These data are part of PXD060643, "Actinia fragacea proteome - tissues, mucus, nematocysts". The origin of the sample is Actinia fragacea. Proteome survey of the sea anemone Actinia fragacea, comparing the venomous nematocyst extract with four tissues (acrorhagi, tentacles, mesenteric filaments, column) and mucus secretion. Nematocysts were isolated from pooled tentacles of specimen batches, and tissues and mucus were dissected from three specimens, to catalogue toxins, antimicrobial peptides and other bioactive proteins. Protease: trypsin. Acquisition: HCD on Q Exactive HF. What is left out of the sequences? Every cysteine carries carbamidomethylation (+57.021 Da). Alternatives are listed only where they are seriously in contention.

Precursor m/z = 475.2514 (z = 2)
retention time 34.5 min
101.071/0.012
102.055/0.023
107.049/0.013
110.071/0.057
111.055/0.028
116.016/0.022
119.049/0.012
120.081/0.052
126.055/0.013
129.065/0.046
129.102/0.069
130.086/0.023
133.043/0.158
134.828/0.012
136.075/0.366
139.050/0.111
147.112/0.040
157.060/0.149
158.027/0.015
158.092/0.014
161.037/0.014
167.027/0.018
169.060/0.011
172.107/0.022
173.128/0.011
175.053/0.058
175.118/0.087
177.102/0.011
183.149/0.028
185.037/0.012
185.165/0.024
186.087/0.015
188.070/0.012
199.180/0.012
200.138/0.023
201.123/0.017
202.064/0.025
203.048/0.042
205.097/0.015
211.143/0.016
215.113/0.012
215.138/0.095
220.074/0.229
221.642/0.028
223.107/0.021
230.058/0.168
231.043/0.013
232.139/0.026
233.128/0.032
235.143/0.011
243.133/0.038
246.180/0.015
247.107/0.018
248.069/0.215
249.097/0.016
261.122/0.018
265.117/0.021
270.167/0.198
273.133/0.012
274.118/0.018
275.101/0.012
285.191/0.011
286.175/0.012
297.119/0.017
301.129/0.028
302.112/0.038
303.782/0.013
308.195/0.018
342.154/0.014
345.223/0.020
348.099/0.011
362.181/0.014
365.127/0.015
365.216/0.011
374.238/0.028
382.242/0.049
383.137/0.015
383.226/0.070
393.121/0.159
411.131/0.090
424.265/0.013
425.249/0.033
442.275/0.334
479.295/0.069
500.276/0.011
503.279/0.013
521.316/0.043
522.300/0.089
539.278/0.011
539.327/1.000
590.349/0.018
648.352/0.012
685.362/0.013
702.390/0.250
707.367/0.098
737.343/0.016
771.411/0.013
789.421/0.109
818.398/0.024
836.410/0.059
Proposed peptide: IEGFENLK
Assignment confidence: moderate
Precursor neutral mass: 948.488 Da
Labelled peaks: y1 = 147.112 | y3 = 374.238 | y4 = 503.279 | y6 = 707.367 | y7 = 836.410 | b2 = 243.133 | y1-H2O = 129.102 | y1-NH3 = 130.086 | y7-H2O = 818.398 | a2 = 215.138 | Imm-E = 102.055 | Imm-F = 120.081